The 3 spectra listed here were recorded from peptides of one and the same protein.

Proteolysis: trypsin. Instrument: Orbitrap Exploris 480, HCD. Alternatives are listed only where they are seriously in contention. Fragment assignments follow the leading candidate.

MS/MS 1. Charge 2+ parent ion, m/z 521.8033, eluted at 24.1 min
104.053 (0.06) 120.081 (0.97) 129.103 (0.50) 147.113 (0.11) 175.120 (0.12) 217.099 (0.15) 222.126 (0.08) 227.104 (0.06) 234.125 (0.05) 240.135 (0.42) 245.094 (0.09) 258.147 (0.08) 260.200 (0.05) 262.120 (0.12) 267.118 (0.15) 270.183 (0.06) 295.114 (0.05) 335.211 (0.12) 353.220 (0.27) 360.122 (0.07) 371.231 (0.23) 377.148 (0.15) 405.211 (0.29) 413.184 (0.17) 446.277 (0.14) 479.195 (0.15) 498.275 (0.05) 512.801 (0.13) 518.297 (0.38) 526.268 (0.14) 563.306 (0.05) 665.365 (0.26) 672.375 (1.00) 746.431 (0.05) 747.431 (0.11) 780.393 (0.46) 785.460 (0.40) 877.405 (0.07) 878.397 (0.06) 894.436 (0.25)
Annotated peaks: 129.103 -> y1-18, 147.113 -> y1, 240.135 -> b2-18, 258.147 -> b2, 260.200 -> y2, 353.220 -> b3-18, 371.231 -> b3, 413.184 -> internal PEW, 446.277 -> y3, 512.801 -> parent-18^2+, 526.268 -> internal LPEW, 672.375 -> y5, 785.460 -> y6
Rank 1: EKLPEWLK (confidence 0.99)
Probably mixed in: FNDFITER, 2+, precursor 521.25. Ions: 175.120 -> y1, 262.120 -> b2, 377.148 -> b3, 405.211 -> y3, 518.297 -> y4, 665.365 -> y5, 780.393 -> y6, 894.436 -> y7

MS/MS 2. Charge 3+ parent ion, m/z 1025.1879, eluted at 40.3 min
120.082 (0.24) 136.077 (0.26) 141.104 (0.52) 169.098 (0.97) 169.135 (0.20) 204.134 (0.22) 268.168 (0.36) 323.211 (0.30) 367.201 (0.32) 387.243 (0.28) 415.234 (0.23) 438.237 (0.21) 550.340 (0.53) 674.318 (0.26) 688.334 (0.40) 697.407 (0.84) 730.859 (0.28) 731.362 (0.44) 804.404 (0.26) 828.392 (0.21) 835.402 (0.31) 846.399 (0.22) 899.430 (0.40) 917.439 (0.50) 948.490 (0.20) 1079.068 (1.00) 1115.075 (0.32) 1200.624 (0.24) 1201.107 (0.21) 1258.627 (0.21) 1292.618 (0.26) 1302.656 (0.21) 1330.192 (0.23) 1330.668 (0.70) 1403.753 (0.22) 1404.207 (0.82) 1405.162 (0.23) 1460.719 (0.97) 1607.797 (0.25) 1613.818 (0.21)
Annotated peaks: 120.082 -> imm(F), 136.077 -> imm(Y), 141.104 -> a2, 169.098 -> b2, 204.134 -> y2, 268.168 -> b3, 323.211 -> internal PPK, 367.201 -> y3, 387.243 -> a4, 415.234 -> b4, 438.237 -> y4, 550.340 -> internal PPKGAV, 674.318 -> b7, 688.334 -> y6, 730.859 -> y13^2+, 731.362 -> y13^2+ 13C, 804.404 -> y14^2+, 828.392 -> b9-18, 835.402 -> y7, 846.399 -> b9, 899.430 -> b10-18, 917.439 -> b10, 948.490 -> y8, 1079.068 -> y20^2+, 1200.624 -> y23^2+, 1292.618 -> y11, 1460.719 -> y13, 1607.797 -> y14, 1613.818 -> b17
Rank 1: APVFGSDATAPPKGAVFPASQELFSYAYGK (confidence 0.99)

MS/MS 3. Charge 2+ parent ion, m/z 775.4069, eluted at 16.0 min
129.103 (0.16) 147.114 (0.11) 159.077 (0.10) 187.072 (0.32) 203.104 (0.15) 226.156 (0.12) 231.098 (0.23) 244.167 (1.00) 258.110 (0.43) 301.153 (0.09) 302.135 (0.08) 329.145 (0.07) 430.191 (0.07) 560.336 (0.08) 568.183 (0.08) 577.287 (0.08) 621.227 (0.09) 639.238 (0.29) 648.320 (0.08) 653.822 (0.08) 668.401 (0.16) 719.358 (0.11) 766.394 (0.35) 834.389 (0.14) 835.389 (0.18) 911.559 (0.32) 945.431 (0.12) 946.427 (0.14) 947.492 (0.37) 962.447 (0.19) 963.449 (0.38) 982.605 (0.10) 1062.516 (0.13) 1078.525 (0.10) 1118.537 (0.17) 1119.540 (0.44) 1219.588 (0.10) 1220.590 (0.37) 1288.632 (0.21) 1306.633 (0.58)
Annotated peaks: 129.103 -> y1-18, 147.114 -> y1, 159.077 -> a2, 187.072 -> b2, 226.156 -> y2-18, 244.167 -> y2, 560.336 -> y10^2+, 621.227 -> b6-18, 639.238 -> b6, 653.822 -> b12^2+, 668.401 -> internal PTLKLD, 766.394 -> parent-18^2+, 911.559 -> y8, 982.605 -> y9, 1078.525 -> b10, 1288.632 -> b12-18, 1306.633 -> b12
Rank 1: EGEDHAPTLKLDPK (confidence 0.90)
Probably mixed in: GEAATGVQDAAEETAK, 2+, precursor 774.37. Ions: 258.110 -> b3, 329.145 -> b4, 577.287 -> y5, 648.320 -> y6, 719.358 -> y7, 834.389 -> y8, 962.447 -> y9, 1118.537 -> y11, 1219.588 -> y12

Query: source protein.
Hydrogenase (C3Y92_00580, A0A4P6HFE0, Solidesulfovibrio carbinolicus).

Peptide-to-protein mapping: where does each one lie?
EKLPEWLK (10-17), APVFGSDATAPPKGAVFPASQELFSYAYGK (45-74), EGEDHAPTLKLDPK (75-88).

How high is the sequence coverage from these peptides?
The covered part amounts to 52 of 348 residues (15%).